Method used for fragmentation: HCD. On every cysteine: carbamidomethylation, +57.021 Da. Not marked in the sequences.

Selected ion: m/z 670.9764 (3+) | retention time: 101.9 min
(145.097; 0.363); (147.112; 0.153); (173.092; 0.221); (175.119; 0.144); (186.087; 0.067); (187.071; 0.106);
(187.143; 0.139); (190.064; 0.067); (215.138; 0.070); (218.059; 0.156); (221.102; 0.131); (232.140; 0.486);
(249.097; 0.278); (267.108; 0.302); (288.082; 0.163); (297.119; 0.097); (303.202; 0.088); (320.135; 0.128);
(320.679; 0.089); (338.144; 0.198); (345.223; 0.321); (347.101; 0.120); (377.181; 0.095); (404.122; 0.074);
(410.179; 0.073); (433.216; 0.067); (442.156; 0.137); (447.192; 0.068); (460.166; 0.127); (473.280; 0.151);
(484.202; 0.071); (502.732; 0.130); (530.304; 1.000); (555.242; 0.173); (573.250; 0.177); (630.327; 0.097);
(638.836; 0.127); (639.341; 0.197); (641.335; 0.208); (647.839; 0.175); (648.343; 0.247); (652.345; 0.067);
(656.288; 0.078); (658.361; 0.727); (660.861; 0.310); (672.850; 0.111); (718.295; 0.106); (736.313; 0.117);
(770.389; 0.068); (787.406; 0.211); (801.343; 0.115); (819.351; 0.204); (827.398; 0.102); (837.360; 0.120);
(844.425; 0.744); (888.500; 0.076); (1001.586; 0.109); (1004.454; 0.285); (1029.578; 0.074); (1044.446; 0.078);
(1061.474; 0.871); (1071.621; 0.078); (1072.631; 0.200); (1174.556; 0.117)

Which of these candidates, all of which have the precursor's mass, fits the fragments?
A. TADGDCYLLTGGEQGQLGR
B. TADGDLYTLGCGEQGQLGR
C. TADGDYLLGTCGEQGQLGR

It's B: TADGDLYTLGCGEQGQLGR. Matched b and y fragment ions: 10 for A, 17 for B and 13 for C.

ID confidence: very strong
Explained peaks: 145.097: a2, 173.092: b2, 175.119: y1, 186.087: int(QG), 187.071: int(AD), 187.143: int(TL-28), 190.064: int(GC-28), 215.138: int(TL), 218.059: int(GC), 232.140: y2, 288.082: int(DGD), 345.223: y3, 347.101: int(CGE), 404.122: int(GCGE), 442.156: b5-18, 460.166: b5, 473.280: y4, 502.732: y9^2, 530.304: y5, 555.242: b6-18, 573.250: b6, 641.335: y6-17, 658.361: y6, 736.313: b7, 787.406: y7, 819.351: b8-18, 827.398: y8-17, 837.360: b8, 844.425: y8, 1004.454: y9, 1044.446: y10-17, 1061.474: y10, 1174.556: y11